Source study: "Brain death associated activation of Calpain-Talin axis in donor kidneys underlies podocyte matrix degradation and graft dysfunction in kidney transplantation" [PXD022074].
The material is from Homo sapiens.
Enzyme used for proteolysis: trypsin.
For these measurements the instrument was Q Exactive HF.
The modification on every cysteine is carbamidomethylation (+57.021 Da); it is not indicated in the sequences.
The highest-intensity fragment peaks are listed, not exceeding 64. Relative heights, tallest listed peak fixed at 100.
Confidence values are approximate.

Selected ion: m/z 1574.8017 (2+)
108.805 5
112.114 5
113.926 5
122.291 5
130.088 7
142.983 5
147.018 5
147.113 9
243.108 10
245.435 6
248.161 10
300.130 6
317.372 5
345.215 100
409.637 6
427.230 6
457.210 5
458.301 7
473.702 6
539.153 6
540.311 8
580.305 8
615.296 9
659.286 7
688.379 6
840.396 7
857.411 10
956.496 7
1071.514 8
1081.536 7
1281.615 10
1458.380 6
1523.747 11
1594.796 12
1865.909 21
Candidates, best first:
  LAINQGMEVDLVTGLAIEEACYAQTIPTK (prob. 90%)
Error: +1.8 ppm
Explained intensity: 74%
Protein: Methylglutaconyl-CoA hydratase, mitochondrial (AUH, Q13825)
Taxon: Homo sapiens
Precursor neutral mass: 3147.589 Da
Order not shown by the fragments: L1-Q5, G6-E8, L11-V12, T13-L15, I17-E18, E19-A20, C21-T25
Labelled peaks:
y3 345.22
y17 1865.91
y14 1594.80
y13 1523.75
y2 248.16
b8 857.41
int NQ 243.11
y11 1281.62
y1 147.11
b5 540.31
b10 1071.51
b6-NH3 580.31
b8-NH3 840.40
y4 458.30
y1-NH3 130.09
b9 956.50
y9 1081.54
int NQG 300.13
int AINQ 427.23